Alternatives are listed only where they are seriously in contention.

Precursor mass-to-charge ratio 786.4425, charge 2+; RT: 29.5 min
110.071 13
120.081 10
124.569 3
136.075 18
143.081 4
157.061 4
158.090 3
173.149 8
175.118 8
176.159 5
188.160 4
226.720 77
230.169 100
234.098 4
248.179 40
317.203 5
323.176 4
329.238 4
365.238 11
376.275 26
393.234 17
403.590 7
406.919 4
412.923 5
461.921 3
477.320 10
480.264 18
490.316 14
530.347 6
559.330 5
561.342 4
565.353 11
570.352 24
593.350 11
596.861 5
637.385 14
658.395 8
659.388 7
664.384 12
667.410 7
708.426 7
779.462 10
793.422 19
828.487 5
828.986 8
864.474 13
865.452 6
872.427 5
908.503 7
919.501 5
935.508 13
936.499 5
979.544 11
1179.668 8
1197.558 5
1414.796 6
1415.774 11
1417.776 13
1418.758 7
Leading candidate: (+229.16)-YSIAEAAFNK(+229.16)
Probability correct: 0.99
Mods: a TMT 6/10/11-plex tag on the N-terminus and a TMT 6/10/11-plex tag on K10
Formula: C67[13C]8H116N14[15N]2O20
Theoretical neutral mass: 1570.8761 Da
Precursor mass error: -3.6 ppm
Bonds covered: 9 of 9
Source protein: Maltose/maltodextrin-binding periplasmic protein (malE, P0AEX9)
Organism: Escherichia coli
Measured neutral mass: 1570.870 Da
Peptide ends: one end was not made by the enzyme
Order not fixed by the main ion series: none
Matched peaks: 120.081 (F immonium), 136.075 (Y immonium), 230.169 (intact tag), 365.238 (a1), 376.275 (y1), 393.234 (b1), 480.264 (b2), 490.316 (y2), 565.353 (a3), 593.350 (b3), 637.385 (y3), 664.384 (b4), 708.426 (y4), 779.462 (y5), 793.422 (b5), 864.474 (b6), 908.503 (y6), 935.508 (b7), 936.499 (b7 M+1), 979.544 (y7), 1179.668 (y9)

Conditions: Species of origin: Arabidopsis thaliana. Sample details: material: whole seedlings. Protein digestion was performed with trypsin. Note that the data were acquired on Q Exactive with HCD fragmentation.